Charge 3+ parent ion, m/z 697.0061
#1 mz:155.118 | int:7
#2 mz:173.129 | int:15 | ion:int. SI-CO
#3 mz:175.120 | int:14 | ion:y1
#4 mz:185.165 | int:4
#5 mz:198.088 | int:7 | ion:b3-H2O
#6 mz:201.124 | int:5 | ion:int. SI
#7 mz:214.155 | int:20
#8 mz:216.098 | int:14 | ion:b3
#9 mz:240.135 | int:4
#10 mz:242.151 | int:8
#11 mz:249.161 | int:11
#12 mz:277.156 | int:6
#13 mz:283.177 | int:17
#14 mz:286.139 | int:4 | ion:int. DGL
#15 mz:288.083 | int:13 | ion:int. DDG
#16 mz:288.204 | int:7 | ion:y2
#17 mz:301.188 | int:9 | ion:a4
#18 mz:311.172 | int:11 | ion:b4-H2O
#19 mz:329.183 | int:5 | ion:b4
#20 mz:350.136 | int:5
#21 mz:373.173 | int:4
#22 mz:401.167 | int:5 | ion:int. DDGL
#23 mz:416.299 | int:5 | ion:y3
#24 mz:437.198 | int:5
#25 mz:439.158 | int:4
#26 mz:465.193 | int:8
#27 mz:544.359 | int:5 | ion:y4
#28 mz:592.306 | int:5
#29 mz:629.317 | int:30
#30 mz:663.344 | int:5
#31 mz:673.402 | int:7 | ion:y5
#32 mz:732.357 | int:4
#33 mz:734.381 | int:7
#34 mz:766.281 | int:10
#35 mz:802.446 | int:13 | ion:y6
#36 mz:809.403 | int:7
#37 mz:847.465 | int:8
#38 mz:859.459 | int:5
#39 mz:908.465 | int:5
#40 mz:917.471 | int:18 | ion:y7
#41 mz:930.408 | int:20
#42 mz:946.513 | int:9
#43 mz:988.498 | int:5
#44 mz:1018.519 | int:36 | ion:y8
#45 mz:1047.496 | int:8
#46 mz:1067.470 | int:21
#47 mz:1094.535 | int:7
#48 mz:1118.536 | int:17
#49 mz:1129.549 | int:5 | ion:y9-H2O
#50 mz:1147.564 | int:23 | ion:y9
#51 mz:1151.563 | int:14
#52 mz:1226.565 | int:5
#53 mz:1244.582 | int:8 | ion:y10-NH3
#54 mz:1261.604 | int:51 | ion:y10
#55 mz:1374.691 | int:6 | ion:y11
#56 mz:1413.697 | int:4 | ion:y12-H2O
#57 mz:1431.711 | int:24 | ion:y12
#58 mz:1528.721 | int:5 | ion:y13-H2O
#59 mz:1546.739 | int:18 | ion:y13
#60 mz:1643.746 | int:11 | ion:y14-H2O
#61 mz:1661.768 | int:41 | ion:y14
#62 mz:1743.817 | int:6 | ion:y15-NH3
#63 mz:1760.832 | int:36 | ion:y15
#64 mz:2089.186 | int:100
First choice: AGSIVDDGLNETDEEQKLR (99%)
Modifications: none | Molecular formula: C85H141N25O36 | Theoretical neutral mass: 2087.9971 Da | Error: -0.3 ppm | Backbone bonds with an ion: 16 of 18 | Measured neutral mass: 2087.996 Da | Peptide ends: one end was not made by the enzyme | Order taken from the database: A1-S3

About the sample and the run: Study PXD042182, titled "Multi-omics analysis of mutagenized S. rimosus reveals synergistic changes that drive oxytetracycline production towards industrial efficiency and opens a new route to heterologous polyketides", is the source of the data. Biological source: Streptomyces rimosus subsp. rimosus. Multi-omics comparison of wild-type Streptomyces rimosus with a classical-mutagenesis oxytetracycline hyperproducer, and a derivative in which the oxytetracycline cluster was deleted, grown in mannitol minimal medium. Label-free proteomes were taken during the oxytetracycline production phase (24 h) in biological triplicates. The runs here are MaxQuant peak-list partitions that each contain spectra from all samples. Recorded for this sample: material: cells. Digested with trypsin. Spectrometer: Q Exactive HF. Fragments with a clear isotope pattern were recalculated as singly charged ions.